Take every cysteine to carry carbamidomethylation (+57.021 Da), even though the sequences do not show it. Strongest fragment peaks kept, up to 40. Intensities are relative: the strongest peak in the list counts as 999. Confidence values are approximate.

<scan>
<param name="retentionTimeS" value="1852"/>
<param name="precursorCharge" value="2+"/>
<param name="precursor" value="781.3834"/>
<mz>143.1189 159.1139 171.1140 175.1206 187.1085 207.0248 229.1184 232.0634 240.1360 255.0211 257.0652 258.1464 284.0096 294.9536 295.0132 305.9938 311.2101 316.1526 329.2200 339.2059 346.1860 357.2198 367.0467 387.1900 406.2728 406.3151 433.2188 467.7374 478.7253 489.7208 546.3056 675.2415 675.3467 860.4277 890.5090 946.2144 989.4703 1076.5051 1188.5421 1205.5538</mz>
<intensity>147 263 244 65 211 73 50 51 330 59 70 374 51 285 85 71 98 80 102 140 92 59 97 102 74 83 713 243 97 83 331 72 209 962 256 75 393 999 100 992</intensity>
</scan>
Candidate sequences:
1) VASVESQ[Deamidated]GQEISGNR [99%]
Mods: deamidation on Q7 | Molecular formula: C62H104N20O27 | Calculated monoisotopic mass: 1560.7380 Da | Intensity explained: 77% | Bond coverage: 11 of 14 | Taxon: Homo sapiens | Stretches of unproven order: V1-A2, G8-Q9, G13-N14
Annotated peaks: [(143.1189, "a2"), (159.1139, "int. SV-CO"), (171.1140, "b2"), (175.1206, "y1"), (187.1085, "int. SV"), (229.1184, "int. VE"), (240.1360, "b3-H2O"), (258.1464, "b3"), (316.1526, "int. SVE"), (329.2200, "a4"), (339.2059, "b4-H2O"), (346.1860, "y3"), (357.2198, "b4"), (387.1900, "int. ASVE"), (433.2188, "y4"), (546.3056, "y5"), (675.3467, "y6"), (860.4277, "y8"), (989.4703, "y9"), (1076.5051, "y10"), (1205.5538, "y11")]

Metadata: In terms of species, the sample is from Homo sapiens. Protease for the digest: trypsin. These are HCD spectra.